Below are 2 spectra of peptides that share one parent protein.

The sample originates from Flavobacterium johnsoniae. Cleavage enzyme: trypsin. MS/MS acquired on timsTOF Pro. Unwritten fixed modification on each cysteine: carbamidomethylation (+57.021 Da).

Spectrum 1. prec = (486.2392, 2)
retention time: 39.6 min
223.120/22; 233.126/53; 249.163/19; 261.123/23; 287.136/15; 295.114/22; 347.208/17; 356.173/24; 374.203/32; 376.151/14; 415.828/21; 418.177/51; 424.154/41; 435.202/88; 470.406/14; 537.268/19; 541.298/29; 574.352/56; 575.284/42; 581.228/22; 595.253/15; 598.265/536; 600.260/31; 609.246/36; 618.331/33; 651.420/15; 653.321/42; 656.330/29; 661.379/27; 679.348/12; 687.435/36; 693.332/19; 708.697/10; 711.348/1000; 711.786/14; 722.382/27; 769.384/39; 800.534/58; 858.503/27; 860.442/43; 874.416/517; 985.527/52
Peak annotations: y3 +MER at 435.202, y4 +Y at 598.265, y5 +I at 711.348, y5^2 at 356.173, y6 +Y at 874.416, b2 +PY at 261.123, b3 +I at 374.203, b4 +Y at 537.268, y2-17 at 287.136, y3-17 at 418.177, y4-17 at 581.228, y5-18 at 693.332, a2 at 233.126, int. YME at 424.154
Assignment: PYIYMER
Confidence: 0.95

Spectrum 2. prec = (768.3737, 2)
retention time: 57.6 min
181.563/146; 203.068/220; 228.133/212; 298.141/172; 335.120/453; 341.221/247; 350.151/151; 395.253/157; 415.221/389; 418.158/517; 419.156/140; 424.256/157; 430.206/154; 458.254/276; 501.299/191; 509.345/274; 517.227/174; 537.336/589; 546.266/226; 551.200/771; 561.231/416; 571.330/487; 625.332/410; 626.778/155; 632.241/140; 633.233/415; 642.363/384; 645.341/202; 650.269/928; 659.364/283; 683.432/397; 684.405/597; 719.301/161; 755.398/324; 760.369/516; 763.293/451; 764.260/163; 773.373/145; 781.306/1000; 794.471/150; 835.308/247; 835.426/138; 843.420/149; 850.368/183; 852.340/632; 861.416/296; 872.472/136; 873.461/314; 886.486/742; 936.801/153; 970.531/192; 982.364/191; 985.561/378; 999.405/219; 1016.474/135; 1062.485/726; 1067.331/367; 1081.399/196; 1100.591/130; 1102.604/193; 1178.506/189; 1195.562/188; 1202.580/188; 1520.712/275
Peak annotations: y3 +NSD at 335.120, y5 +DT at 551.200, y6 +V at 650.269, y7 +M at 781.306, y8 +A at 852.340, y9 +F at 999.405, b2 +LN at 228.133, b3 +I at 341.221, b5 +PV at 537.336, b6 +F at 684.405, b8 +AM at 886.486, b9 +V at 985.561, b10 +D at 1100.591, y2-18 at 203.068, y4-18 at 418.158, y6-18 at 632.241, y6-17 at 633.233, y7-18 at 763.293, y8-17 at 835.308, y9-17 at 982.364, y11-17 at 1178.506, a5 at 509.345, int. FAM at 350.151, int. NIPV at 424.256, int. PVFAMV at 645.341
Assignment: LNIPVFAMVDTNSD
Confidence: 0.99

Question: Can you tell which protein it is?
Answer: Small ribosomal subunit protein uS2 (rpsB, A5FJG9).

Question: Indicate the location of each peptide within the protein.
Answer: PYIYMER (30-36), LNIPVFAMVDTNSD (180-193).

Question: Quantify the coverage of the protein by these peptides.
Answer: 8% (21 of 254 residues).